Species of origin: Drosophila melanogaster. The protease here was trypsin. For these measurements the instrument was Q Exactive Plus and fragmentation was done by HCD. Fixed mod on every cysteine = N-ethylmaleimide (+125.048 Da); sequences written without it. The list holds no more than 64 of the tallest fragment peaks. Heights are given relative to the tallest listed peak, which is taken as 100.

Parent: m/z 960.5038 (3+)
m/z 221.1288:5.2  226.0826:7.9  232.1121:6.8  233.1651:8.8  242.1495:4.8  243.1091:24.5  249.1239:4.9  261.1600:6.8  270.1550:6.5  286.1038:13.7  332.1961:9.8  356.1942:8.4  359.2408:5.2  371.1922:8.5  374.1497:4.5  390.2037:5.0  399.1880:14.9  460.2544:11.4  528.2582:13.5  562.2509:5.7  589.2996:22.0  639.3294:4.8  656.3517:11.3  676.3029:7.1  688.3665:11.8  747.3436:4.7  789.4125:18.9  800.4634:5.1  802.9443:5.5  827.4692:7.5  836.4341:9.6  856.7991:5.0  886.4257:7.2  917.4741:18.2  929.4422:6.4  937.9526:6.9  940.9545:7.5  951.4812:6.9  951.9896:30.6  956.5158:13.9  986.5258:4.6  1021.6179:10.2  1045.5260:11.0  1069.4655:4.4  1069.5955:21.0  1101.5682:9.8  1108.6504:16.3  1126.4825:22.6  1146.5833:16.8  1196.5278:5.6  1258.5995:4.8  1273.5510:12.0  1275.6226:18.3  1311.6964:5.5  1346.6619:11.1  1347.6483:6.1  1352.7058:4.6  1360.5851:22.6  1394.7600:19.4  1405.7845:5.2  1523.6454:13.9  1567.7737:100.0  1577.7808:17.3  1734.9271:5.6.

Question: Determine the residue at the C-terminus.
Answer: R, arginine.

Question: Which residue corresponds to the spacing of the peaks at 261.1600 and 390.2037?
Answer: The interval measures 129.0437 and matches glutamate (E), residue mass 129.0426.

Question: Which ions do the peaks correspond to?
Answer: 589.2996 -> y4, 789.4125 -> y6, 1275.6226 -> y10, 917.4741 -> y7, 1146.5833 -> y9, 1108.6504 -> b10, 688.3665 -> y5, 460.2544 -> y3, 1346.6619 -> y11, 1045.5260 -> y8, 1021.6179 -> b9, 332.1961 -> y2, 233.1651 -> a2, 886.4257 -> y15^2+, 261.1600 -> b2, 802.9443 -> b15^2+, 1405.7845 -> b13, 390.2037 -> b3, 1258.5995 -> y10-NH3

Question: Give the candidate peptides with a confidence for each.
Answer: FLEATK(+8.01)PLLSPAEQAETQQTVEQFR(+10.01)
Certainty: almost certain